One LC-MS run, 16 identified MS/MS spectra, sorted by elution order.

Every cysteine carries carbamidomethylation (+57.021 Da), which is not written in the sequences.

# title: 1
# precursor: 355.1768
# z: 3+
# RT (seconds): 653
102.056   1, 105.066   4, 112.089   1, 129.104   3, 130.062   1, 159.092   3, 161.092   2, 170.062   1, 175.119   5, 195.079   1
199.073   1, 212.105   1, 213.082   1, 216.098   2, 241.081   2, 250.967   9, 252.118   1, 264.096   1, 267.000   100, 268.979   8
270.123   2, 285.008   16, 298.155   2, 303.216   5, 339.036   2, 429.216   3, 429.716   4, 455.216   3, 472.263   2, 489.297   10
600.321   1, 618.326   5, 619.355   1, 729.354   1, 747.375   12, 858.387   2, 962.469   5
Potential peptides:
* TSQEEWKR (confidence 99%)
Modified residues: none; Bond coverage: 6 of 7; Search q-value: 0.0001; Order not fixed by the main ion series: S2-Q3
Peak labels:
ion	m/z
imm. E	102.056
imm. R-NH3	112.089
imm. W	159.092
a2+	161.092
y1+	175.119
y2+	303.216
y6-H2O++	429.216
y6-NH3++	429.716
y3-NH3+	472.263
y3+	489.297
y4-H2O+	600.321
y4+	618.326
y5-H2O+	729.354
y5+	747.375
y7+	962.469

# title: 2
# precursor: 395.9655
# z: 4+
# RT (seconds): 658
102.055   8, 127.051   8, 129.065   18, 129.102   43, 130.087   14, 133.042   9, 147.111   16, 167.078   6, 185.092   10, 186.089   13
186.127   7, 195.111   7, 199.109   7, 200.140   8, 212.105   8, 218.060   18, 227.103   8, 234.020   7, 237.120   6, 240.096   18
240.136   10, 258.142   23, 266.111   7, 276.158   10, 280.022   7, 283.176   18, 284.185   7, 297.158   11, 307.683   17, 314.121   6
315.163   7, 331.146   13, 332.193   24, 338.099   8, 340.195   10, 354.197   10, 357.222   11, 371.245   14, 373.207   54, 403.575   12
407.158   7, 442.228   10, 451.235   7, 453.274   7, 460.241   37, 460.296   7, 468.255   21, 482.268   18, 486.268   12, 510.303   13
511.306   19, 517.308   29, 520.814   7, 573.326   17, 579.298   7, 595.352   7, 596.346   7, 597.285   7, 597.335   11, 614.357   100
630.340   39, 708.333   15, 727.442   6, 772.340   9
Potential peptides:
* EQDPAKGQIPGKGQK (confidence 99%)
Modified residues: none; Bond coverage: 8 of 14; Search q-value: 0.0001; Species: Oryctolagus cuniculus; Order not fixed by the main ion series: E1-D3, P4-A5, K6-Q8, G13-Q14
Peak labels:
ion	m/z
a1+	102.055
y1-H2O+	129.102
y1-NH3+	130.087
y1+	147.111
b2-H2O+	240.096
y2-NH3+	258.142
internal PGK	283.176
y6++	307.683
y3-NH3+	315.163
y3+	332.193
internal PGKG	340.195
y12+++	403.575
y4+	460.296
internal PGKGQ	468.255
internal PAKGQ	482.268
y5+	517.308
y10++	520.814
internal PAKGQI	595.352
y12-NH3++	596.346
y6-NH3+	597.335
y6+	614.357
b7-H2O+	708.333
y7+	727.442

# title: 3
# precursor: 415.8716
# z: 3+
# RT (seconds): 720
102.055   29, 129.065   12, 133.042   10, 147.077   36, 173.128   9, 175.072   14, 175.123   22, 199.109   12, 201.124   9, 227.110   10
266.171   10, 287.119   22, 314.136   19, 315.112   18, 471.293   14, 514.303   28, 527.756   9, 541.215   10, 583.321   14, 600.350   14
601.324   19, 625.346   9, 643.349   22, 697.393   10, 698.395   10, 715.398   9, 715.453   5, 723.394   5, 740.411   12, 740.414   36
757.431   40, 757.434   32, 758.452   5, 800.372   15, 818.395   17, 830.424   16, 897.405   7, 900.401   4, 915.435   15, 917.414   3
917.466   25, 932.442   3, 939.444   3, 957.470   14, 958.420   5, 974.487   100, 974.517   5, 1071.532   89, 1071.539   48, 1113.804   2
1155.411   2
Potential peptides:
* SSPGCPESIRR (confidence 99%)
Modified residues: only the fixed ones; Bond coverage: 5 of 10; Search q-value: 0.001; Species: Oryctolagus cuniculus; Order not fixed by the main ion series: P6-E7, S8-R11
Peak labels:
ion	m/z
imm. E	102.055
imm. C(cam)	133.042
a2+	147.077
b2+	175.072
y4++	266.171
internal PES	314.136
internal PGC	315.112
y9-NH3++	527.756
internal PESIR	583.321
y5-NH3+	643.349
y6-NH3+	740.411
y6+	757.431
y7+	917.466
y8-NH3+	957.470
y8+	974.487
y9+	1071.539

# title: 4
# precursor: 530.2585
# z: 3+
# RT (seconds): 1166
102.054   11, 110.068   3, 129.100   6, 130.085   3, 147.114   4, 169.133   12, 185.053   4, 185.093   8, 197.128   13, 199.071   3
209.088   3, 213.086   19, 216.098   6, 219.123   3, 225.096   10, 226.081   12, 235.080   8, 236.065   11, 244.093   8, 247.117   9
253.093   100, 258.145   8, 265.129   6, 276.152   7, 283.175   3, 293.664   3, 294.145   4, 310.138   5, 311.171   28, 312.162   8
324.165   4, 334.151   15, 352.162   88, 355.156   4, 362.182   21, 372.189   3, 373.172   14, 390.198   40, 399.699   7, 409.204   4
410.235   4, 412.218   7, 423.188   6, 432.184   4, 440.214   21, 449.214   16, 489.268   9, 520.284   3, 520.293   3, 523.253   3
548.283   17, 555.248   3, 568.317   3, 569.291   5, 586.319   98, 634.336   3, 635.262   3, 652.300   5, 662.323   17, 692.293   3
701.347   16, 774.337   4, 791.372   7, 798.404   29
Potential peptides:
* DHVPVNEPDPVNEK (confidence 99%)
Modified residues: none; Bond coverage: 12 of 13; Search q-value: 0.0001; Species: Oryctolagus cuniculus; Order not fixed by the main ion series: D1-H2
Peak labels:
ion	m/z
imm. E	102.054
y1-NH3+	130.085
y1+	147.114
internal VP-CO	169.133
internal PD-CO	185.093
internal VP	197.128
internal PD	213.086
internal NE-CO	216.098
a2+	225.096
internal NE-H2O	226.081
b2-H2O+	235.080
internal NE	244.093
b2+	253.093
y2-H2O+	258.145
y2+	276.152
y5++	293.664
internal PDP	310.138
internal PVN	311.171
a3+	324.165
b3-H2O+	334.151
b3+	352.162
y3-H2O+	372.189
y3-NH3+	373.172
y3+	390.198
y7++	399.699
internal PVNE	440.214
b4+	449.214
y4+	489.268
internal PDPVN	523.253
b5+	548.283
y5-NH3+	569.291
y5+	586.319
b6+	662.323
y6+	701.347
b7-NH3+	774.337
b7+	791.372
y7+	798.404

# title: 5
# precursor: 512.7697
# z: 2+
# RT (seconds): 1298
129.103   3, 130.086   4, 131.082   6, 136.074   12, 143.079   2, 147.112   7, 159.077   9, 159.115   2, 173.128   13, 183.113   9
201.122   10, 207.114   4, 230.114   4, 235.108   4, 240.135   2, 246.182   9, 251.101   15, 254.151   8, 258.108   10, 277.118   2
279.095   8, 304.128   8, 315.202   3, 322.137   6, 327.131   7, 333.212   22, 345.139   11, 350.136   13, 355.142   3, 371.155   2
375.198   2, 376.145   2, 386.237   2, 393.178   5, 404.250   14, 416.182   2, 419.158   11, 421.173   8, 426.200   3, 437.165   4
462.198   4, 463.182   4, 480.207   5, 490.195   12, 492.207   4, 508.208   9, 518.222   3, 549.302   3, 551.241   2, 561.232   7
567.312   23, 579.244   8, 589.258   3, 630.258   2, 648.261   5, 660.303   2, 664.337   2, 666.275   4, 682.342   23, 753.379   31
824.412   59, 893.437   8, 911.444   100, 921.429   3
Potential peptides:
* ISAADYASVK (confidence 99%)
Modified residues: none; Bond coverage: 9 of 9; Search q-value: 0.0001; Species: Oryctolagus cuniculus; Order not fixed by the main ion series: none
Peak labels:
ion	m/z
y1-H2O+	129.103
y1-NH3+	130.086
internal SA-CO	131.082
imm. Y	136.074
internal AA	143.079
y1+	147.112
internal SA	159.077
a2+	173.128
b2-H2O+	183.113
b2+	201.122
internal YA-CO	207.114
internal SAA	230.114
internal YA	235.108
y2+	246.182
internal DY-CO	251.101
b3-H2O+	254.151
internal AAD	258.108
internal DY	279.095
internal YAS-H2O	304.128
y3-H2O+	315.202
internal YAS	322.137
y3+	333.212
internal SAAD	345.139
internal ADY	350.136
y4-H2O+	386.237
y4+	404.250
internal AADY	421.173
internal DYAS	437.165
y5-H2O+	549.302
y5+	567.312
y6+	682.342
y7+	753.379
y8+	824.412
y9-H2O+	893.437
y9+	911.444

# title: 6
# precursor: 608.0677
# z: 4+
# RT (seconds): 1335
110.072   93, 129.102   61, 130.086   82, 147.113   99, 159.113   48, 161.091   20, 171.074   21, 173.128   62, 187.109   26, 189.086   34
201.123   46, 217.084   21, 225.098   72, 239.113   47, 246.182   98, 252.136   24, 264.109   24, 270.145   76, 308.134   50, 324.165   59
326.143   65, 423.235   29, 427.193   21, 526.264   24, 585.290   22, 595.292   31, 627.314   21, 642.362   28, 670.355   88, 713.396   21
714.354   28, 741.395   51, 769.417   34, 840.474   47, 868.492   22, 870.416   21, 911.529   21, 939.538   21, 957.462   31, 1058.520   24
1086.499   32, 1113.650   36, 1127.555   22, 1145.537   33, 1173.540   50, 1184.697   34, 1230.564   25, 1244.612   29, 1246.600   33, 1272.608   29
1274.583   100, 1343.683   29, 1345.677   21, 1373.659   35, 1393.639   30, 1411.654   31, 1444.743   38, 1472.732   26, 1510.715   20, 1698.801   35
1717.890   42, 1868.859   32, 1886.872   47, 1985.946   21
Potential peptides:
* VSTVTSHTSESEAPSRVTEVVVK (confidence 90%)
Modified residues: none; Bond coverage: 8 of 22; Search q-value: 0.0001; Species: Oryctolagus cuniculus; Order not fixed by the main ion series: V1-S2, T3-H7, T8-E12, P14-E19
Peak labels:
ion	m/z
imm. H	110.072
y1-H2O+	129.102
y1-NH3+	130.086
y1+	147.113
a2+	159.113
y3++	173.128
b2+	187.109
y2+	246.182
b3-H2O+	270.145
internal TSH-H2O	308.134
internal TSH	326.143
internal TSHT	427.193
internal PSRVTE	670.355
y10+	1113.650
y11+	1184.697
y16+	1717.890
b19+	1985.946

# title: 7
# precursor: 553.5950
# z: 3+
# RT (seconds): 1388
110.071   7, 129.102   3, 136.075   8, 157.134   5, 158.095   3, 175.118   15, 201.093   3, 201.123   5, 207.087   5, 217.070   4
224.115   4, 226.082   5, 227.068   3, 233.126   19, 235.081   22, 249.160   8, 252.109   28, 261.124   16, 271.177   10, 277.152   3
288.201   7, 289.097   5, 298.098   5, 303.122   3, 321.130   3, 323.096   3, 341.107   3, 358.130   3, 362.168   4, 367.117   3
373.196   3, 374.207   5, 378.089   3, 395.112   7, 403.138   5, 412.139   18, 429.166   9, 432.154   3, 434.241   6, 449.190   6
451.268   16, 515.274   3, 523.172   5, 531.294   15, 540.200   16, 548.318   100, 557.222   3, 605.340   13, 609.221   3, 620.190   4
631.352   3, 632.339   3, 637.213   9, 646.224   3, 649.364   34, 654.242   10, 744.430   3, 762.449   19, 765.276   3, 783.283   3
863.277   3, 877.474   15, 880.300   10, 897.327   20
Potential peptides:
* NHCQNQDLTPYIR (confidence 99%)
Modified residues: only the fixed ones; Bond coverage: 11 of 12; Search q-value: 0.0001; Species: Oryctolagus cuniculus; Order not fixed by the main ion series: N1-H2
Peak labels:
ion	m/z
imm. H	110.071
imm. Y	136.075
y1-NH3+	158.095
y1+	175.118
a2+	224.115
internal PY-CO	233.126
b2-NH3+	235.081
internal YI-CO	249.160
b2+	252.109
internal PY	261.124
y2-NH3+	271.177
internal YI	277.152
y2+	288.201
internal CQ	289.097
internal HC	298.098
internal TPY	362.168
internal PYI	374.207
b3-NH3+	395.112
internal CQN	403.138
b3+	412.139
y3-NH3+	434.241
y3+	451.268
b4-NH3+	523.172
y4-NH3+	531.294
b4+	540.200
y4+	548.318
y5-H2O+	631.352
y5-NH3+	632.339
b5-NH3+	637.213
y5+	649.364
b5+	654.242
y6-H2O+	744.430
y6+	762.449
b6-NH3+	765.276
y7+	877.474
b7-NH3+	880.300
b7+	897.327

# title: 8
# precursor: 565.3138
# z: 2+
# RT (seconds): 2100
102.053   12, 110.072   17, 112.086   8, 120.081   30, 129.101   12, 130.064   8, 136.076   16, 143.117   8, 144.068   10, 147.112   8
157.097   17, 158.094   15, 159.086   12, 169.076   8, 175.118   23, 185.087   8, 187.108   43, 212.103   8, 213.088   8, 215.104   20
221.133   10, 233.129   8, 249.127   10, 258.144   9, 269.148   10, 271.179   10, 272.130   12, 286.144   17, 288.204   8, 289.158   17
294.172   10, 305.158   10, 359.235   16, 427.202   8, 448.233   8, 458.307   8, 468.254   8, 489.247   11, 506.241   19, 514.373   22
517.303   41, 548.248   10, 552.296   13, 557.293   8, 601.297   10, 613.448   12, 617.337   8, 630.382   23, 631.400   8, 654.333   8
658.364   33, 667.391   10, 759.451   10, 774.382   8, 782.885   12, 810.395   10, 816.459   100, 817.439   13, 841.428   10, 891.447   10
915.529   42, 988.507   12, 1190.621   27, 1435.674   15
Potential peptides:
* DVVGELGTAIR (confidence 99%)
Modified residues: none; Bond coverage: 8 of 10; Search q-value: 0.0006; Species: Oryctolagus cuniculus; Order not fixed by the main ion series: D1-V2, G7-T8
Peak labels:
ion	m/z
imm. R-NH3	112.086
y1-NH3+	158.094
y1+	175.118
a2+	187.108
b2+	215.104
y2-NH3+	271.179
y2+	288.204
y3+	359.235
y5+	517.303
y6+	630.382
y7+	759.451
y8+	816.459
y9+	915.529

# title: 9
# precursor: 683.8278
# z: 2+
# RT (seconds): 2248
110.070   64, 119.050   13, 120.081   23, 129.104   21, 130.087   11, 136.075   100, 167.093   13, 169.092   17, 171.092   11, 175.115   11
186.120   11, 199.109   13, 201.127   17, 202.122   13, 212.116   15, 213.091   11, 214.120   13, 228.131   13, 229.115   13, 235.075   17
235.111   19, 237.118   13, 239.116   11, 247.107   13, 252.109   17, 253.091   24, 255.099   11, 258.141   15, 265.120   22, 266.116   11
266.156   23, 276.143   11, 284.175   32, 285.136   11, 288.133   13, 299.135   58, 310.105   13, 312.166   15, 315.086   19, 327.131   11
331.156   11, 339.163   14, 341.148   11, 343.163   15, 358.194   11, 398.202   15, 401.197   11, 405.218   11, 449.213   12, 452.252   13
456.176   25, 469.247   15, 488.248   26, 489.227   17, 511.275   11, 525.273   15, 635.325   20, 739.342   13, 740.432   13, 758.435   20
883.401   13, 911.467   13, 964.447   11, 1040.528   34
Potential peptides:
* YYEYIFGFHK (confidence 90%)
Modified residues: none; Bond coverage: 4 of 9; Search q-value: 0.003; Species: Oryctolagus cuniculus; Order not fixed by the main ion series: Y4-I5, F6-F8, H9-K10
Peak labels:
ion	m/z
imm. H	110.070
imm. F	120.081
y1-NH3+	130.087
imm. Y	136.075
y2+	284.175
a2+	299.135
b2+	327.131
b3+	456.176
y5+	635.325
y7+	911.467
y8+	1040.528

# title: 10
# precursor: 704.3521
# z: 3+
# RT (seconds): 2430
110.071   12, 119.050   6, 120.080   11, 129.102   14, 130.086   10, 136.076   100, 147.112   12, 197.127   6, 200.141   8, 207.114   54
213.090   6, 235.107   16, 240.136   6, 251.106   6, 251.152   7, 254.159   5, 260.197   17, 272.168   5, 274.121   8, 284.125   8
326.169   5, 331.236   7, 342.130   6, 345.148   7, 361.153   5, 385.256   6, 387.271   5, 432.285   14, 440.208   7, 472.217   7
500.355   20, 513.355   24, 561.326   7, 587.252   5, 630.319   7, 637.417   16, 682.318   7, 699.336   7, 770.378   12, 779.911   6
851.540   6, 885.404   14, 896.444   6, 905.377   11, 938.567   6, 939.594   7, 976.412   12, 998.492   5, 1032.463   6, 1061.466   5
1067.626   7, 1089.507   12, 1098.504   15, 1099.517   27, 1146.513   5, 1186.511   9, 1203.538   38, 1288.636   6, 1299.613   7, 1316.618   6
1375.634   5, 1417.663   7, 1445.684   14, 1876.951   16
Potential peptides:
* AYGNFDAERDALNIETAIK (confidence 90%)
Modified residues: none; Bond coverage: 7 of 18; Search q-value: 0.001; Species: Oryctolagus cuniculus; Order not fixed by the main ion series: A1-Y2, G3-F5, D6-I14
Peak labels:
ion	m/z
imm. F	120.080
y1-H2O+	129.102
y1-NH3+	130.086
imm. Y	136.076
y1+	147.112
a2+	207.114
b2+	235.107
y2+	260.197
b3-H2O+	274.121
y3+	331.236
y4+	432.285
internal DAER	472.217
y5+	561.326
y14++	779.911
y17+	1876.951

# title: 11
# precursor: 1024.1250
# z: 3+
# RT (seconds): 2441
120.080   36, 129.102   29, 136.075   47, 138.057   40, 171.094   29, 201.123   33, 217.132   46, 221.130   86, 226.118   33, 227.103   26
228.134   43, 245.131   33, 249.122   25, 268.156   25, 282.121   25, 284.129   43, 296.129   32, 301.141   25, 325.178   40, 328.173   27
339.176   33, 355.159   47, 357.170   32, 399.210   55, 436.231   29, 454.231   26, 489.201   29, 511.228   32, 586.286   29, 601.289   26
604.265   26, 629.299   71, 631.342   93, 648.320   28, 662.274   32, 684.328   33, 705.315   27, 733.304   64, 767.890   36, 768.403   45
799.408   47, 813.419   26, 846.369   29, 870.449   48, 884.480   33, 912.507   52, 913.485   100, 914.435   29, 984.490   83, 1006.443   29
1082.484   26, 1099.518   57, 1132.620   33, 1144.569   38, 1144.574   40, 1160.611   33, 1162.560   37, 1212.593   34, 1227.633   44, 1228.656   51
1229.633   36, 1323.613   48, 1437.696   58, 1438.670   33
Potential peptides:
* WSPFAGCEAICCPPPQLDNGAITEHSR (confidence 90%)
Modified residues: only the fixed ones; Bond coverage: 9 of 26; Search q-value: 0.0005; Species: Oryctolagus cuniculus; Order not fixed by the main ion series: W1-P13, P15-Q16, A21-I22, T23-E24, H25-R27
Peak labels:
ion	m/z
imm. F	120.080
y3+	399.210
internal PQLD	454.231
y4-NH3+	511.228
y5+	629.299
y14++	767.890
y7+	813.419
y8+	870.449
y9+	984.490
y10-NH3+	1082.484
y10+	1099.518
y11+	1212.593
y12-NH3+	1323.613
y13+	1437.696

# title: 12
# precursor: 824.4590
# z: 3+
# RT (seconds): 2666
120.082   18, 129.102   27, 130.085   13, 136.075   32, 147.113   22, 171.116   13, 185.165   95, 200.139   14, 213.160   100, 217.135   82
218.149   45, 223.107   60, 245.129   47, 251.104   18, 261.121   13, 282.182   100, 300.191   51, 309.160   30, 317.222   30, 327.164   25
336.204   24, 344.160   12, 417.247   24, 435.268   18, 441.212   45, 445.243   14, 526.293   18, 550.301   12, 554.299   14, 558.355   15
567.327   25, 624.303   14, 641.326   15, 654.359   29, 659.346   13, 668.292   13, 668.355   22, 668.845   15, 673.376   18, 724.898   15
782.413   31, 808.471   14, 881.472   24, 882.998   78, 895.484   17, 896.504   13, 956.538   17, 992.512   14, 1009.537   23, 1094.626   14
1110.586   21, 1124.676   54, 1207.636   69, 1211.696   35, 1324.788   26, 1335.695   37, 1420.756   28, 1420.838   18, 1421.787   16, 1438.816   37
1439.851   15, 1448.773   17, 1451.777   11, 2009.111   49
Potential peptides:
* IVSYPFPTQNLSPVRVDQIVAK (confidence 99%)
Modified residues: none; Bond coverage: 14 of 21; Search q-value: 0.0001; Species: Oryctolagus cuniculus; Order not fixed by the main ion series: I1-V2, P7-Q9, P13-V16, Q18-I19
Peak labels:
ion	m/z
imm. F	120.082
y1-H2O+	129.102
y1-NH3+	130.085
imm. Y	136.075
y1+	147.113
a2+	185.165
y2-H2O+	200.139
b2+	213.160
internal PF-CO	217.135
y2+	218.149
internal SY-CO	223.107
internal PF	245.129
internal SY	251.104
internal YP	261.121
b3-H2O+	282.182
b3+	300.191
y3+	317.222
internal PTQ	327.164
b4-H2O+	445.243
y5+	558.355
internal PVRVD	567.327
internal PTQNLS	641.326
y6+	673.376
y16++	882.998
y17++	956.538
y10+	1124.676
y11+	1211.696
y12+	1324.788
y13-H2O+	1420.838
y13-NH3+	1421.787
y13+	1438.816
y18+	2009.111

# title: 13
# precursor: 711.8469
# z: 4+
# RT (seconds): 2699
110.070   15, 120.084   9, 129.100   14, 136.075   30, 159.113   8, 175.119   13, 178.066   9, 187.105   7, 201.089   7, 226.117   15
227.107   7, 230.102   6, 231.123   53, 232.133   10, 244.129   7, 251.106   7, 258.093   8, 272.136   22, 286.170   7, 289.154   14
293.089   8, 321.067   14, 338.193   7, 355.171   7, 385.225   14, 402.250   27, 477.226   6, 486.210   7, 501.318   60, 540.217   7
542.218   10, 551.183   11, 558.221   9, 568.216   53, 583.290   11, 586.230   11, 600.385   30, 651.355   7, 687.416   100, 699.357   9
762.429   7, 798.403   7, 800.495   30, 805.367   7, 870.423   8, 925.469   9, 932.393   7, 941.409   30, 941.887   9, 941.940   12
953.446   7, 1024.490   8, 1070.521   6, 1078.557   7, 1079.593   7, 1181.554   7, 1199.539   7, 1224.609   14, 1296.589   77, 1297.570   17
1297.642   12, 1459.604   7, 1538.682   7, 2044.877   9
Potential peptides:
* CCKHPEAERLPCVEDYLSVVLNR (confidence 90%)
Modified residues: only the fixed ones; Bond coverage: 10 of 22; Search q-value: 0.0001; Species: Oryctolagus cuniculus; Order not fixed by the main ion series: K3-H4, P5-C12, V13-D15, L21-N22
Peak labels:
ion	m/z
imm. H	110.070
imm. Y	136.075
y1+	175.119
internal EA	201.089
internal PC	258.093
y2-NH3+	272.136
b2+	321.067
y3-NH3+	385.225
y3+	402.250
y4+	501.318
b4-H2O+	568.216
b4+	586.230
y5+	600.385
y6+	687.416
y7+	800.495
b15-H2O++	932.393
b15++	941.409
b12+	1538.682
b16+	2044.877

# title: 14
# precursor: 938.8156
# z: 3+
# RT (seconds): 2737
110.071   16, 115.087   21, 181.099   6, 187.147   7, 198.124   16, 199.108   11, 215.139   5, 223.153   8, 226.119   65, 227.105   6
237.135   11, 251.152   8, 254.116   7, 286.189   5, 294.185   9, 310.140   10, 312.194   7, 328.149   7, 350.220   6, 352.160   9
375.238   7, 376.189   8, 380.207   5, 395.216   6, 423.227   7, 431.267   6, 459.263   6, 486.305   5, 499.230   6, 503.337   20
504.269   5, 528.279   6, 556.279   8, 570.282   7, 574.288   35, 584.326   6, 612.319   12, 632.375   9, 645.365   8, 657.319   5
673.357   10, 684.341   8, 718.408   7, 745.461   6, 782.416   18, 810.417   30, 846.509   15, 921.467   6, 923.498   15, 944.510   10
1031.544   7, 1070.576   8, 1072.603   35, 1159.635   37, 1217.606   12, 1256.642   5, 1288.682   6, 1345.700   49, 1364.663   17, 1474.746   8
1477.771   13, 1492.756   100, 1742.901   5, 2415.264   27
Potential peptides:
* SSPQPTLFDVHLFGESPETIESIRK (confidence 90%)
Modified residues: none; Bond coverage: 11 of 24; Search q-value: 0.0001; Species: Oryctolagus cuniculus; Order not fixed by the main ion series: S1-Q4, P5-V10, H11-L12, P17-E18, S22-K25
Peak labels:
ion	m/z
imm. H	110.071
internal PT-H2O	181.099
internal TL-CO	187.147
internal PQ-CO	198.124
internal PT	199.108
internal TL	215.139
internal PQ	226.119
internal PE	227.105
internal VH	237.135
internal HL	251.152
b3-H2O+	254.116
y2-NH3+	286.189
internal PTL-H2O	294.185
internal PET-H2O	310.140
internal PTL	312.194
internal PET	328.149
internal VHL	350.220
internal DVH	352.160
internal LFD	376.189
internal PTLF	459.263
y4-NH3+	486.305
internal FDVH	499.230
y4+	503.337
internal PETIE	570.282
internal PTLFD	574.288
y5+	632.375
y12++	673.357
y6+	745.461
y7+	846.509
y9+	1072.603
y10+	1159.635
y11+	1288.682
y12+	1345.700
y13-H2O+	1474.746
y13+	1492.756
y15+	1742.901
y21+	2415.264

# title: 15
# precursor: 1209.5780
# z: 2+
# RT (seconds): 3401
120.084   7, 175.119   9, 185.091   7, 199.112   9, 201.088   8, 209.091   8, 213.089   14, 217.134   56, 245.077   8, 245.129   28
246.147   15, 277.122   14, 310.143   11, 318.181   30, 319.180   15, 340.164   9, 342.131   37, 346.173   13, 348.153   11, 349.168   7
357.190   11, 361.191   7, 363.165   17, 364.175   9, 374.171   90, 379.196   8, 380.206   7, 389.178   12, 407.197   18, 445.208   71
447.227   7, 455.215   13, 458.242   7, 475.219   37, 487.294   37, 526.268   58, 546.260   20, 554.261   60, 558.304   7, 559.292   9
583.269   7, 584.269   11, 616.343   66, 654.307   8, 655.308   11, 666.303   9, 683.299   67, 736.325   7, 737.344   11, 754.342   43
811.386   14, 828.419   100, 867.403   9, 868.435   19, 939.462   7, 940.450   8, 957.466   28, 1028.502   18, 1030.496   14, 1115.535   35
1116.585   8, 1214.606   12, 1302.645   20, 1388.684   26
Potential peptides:
* [Gln->pyro-Glu]-QPTPFEALYSSVSAEPDELQAR (confidence 99%)
Modified residues: cyclisation to pyroglutamate on the N-terminus; Bond coverage: 15 of 21; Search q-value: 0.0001; Species: Oryctolagus cuniculus; Order not fixed by the main ion series: Q1-P2, L8-Y9, P16-D17, L19-A21
Peak labels:
ion	m/z
y1+	175.119
internal PD-CO	185.091
internal EA	201.088
b2+	209.091
internal PD	213.089
internal PF-CO	217.134
internal DE	245.077
internal PF	245.129
b3+	310.143
internal EPD	342.131
y3-NH3+	357.190
internal PFE	374.171
a4+	379.196
b4-H2O+	389.178
b4+	407.197
internal PFEA	445.208
internal PDEL	455.215
internal TPFE	475.219
y4+	487.294
a5+	526.268
b5+	554.261
y5+	616.343
internal PDELQA	654.307
a6+	655.308
b6+	683.299
b7-H2O+	736.325
b7+	754.342
y7-NH3+	811.386
y7+	828.419
y16++	868.435
y8-H2O+	939.462
y8-NH3+	940.450
y8+	957.466
y9+	1028.502
b9+	1030.496
y10+	1115.535
y11+	1214.606
y13+	1388.684

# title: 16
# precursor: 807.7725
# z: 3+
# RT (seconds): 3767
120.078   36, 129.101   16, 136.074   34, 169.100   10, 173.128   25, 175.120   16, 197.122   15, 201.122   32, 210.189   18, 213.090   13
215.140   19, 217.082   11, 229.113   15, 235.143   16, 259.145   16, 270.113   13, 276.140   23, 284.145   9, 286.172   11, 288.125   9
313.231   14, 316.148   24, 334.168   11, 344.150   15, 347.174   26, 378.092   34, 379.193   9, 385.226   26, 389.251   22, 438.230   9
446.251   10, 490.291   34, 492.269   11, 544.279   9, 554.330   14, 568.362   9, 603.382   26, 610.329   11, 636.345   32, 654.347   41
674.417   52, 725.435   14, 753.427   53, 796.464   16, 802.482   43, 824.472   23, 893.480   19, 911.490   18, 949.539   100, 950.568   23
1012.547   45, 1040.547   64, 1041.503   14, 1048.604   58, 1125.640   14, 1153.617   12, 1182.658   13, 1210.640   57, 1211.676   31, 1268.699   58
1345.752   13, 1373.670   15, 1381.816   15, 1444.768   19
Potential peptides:
* LRDPATVASELGYVFQAITLTR (confidence 99%)
Modified residues: none; Bond coverage: 16 of 21; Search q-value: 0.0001; Species: Oryctolagus cuniculus; Order not fixed by the main ion series: L1-D3, P4-T6, L20-T21
Peak labels:
ion	m/z
imm. Y	136.074
internal TV-CO	173.128
y1+	175.120
internal TV	201.122
internal IT	215.140
internal SE	217.082
y2-NH3+	259.145
b3+	385.226
y3+	389.251
y4+	490.291
y5+	603.382
b6-H2O+	636.345
b6+	654.347
y6+	674.417
b7+	753.427
a8+	796.464
y7+	802.482
b8+	824.472
b9-H2O+	893.480
b9+	911.490
y8+	949.539
a10+	1012.547
b10+	1040.547
y9+	1048.604
b11+	1153.617
b12+	1210.640
y10+	1211.676
y11+	1268.699

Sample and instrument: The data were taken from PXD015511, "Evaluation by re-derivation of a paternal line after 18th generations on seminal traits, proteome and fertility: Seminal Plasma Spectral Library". The sample comes from Oryctolagus cuniculus. The study asks whether 18 generations of selection for daily weight gain in a paternal rabbit line changed semen traits, the seminal plasma and sperm proteome, and fertility, by comparing two groups re-derived from vitrified embryos. These runs form a spectral library: a pool of seminal plasma from both groups, split into gel slices and run in data-dependent mode to support later SWATH quantification. Pooled seminal plasma was resolved by 1D SDS-PAGE into 5 slices, in-gel trypsin digested, and analysed by nano-LC (C18, 30 min gradient) on a TripleTOF 5600 in data-dependent acquisition for a spectral library. The sample: strain: paternal line R; material: seminal plasma; extract: 1D SDS-PAGE gel slices, in-gel trypsin digest. Proteins were cut into peptides with trypsin. Source instrument: TripleTOF 5600.